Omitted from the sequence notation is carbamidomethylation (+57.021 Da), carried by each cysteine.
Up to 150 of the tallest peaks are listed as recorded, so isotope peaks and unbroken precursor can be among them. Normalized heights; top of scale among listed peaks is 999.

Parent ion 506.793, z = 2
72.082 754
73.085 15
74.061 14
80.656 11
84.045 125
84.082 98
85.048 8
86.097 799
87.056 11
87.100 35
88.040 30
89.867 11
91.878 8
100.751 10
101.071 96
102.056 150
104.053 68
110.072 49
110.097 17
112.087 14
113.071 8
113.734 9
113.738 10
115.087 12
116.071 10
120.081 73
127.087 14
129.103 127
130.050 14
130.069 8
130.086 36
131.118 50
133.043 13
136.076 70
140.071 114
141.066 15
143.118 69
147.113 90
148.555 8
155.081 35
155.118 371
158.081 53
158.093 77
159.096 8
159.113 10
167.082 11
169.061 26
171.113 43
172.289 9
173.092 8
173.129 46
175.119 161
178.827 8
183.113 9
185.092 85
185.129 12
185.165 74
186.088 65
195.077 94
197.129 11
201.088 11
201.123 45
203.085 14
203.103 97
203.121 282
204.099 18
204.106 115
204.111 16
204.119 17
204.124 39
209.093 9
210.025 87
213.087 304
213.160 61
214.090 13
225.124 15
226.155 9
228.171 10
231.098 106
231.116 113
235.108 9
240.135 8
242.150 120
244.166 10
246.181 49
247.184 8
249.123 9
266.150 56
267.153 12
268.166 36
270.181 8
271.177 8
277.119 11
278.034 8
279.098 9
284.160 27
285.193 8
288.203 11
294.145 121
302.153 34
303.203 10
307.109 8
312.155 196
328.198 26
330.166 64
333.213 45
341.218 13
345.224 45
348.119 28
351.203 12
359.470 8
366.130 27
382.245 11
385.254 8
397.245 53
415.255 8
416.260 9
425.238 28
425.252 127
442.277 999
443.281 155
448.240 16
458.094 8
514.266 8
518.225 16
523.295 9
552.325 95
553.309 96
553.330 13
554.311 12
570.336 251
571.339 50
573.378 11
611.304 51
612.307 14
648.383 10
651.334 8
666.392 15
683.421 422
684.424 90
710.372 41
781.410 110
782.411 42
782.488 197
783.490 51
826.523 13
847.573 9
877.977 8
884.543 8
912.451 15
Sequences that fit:
  ETVLQPGLR: 99%
Mods: none
Molecular formula: C44H77N13O14
Calculated monoisotopic mass: 1011.5713 Da
Cleavages seen: 7 of 8
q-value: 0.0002
Assignments: 442.28 y4, 86.10 immonium L/I, 72.08 immonium V, 683.42 y6, 213.09 b2-H2O, 570.34 y5, 782.49 y7, 312.16 b3-H2O, 175.12 y1, 443.28 y4 iso1, 102.06 a1, 425.25 y4-NH3, 84.05 immonium E-H2O, 242.15 LQ internal, 231.10 b2, 203.10 a2, 101.07 immonium Q, 553.31 y5-NH3, 684.42 y6 iso1, 158.09 y1-NH3, 185.17 VL-CO internal, 143.12 GL-CO internal, 330.17 b3, 213.16 VL internal, 783.49 y7 iso1, 571.34 y5 iso1, 173.13 TV-CO internal, 201.12 TV internal, 345.22 y3, 171.11 GL internal, 268.17 PGL internal, 87.10 immonium L/I iso1, 155.08 PG internal, 425.24 b4-H2O, 328.20 y3-NH3, 73.09 immonium V iso1, 666.39 y6-NH3, 74.06 immonium T, 112.09 immonium R-NH3, 127.09 PG-CO internal, 341.22 VLQ internal, 214.09 b2-H2O iso1, 554.31 y5-NH3 iso1, 288.20 y2, 183.11 TV-H2O internal, 271.18 y2-NH3, 651.33 b6-NH3, 159.10 y1-NH3 iso1, 85.05 immonium E-H2O iso1

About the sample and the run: The enzyme used for digestion was trypsin. Mass spectrometer: Q Exactive.